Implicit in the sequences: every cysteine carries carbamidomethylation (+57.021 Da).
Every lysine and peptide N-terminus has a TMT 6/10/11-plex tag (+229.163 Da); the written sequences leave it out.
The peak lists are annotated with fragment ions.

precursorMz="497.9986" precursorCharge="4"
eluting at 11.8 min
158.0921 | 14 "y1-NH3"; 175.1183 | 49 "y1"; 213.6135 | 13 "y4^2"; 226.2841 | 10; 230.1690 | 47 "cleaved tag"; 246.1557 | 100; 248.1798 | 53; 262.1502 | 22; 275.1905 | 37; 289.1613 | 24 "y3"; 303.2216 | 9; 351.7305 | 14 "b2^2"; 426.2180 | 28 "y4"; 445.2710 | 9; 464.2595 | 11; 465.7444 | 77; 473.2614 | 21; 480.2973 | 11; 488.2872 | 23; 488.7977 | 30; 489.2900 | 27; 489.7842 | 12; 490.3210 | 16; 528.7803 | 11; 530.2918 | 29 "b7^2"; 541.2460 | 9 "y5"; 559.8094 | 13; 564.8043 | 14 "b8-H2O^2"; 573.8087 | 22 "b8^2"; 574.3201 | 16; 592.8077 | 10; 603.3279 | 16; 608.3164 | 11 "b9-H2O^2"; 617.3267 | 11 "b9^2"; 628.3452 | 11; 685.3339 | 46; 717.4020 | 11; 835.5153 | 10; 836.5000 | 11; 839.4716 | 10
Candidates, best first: {"KDEGGGGSSSQDHGGR": "99%"}
PTMs: only the fixed ones; Formula: C73[13C]8H131N25[15N]2O31; Calculated mass: 1987.9713 Da; Explained intensity: 31%; Bond coverage: 8 of 15; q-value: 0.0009; Source protein: G patch domain-containing protein 8 (GPATCH8, Q9UKJ3); Neutral mass: 1987.965 Da

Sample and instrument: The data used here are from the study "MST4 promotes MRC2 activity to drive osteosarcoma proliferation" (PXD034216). Biological source: Homo sapiens. The sample was digested using trypsin. Setup: Orbitrap Fusion, HCD.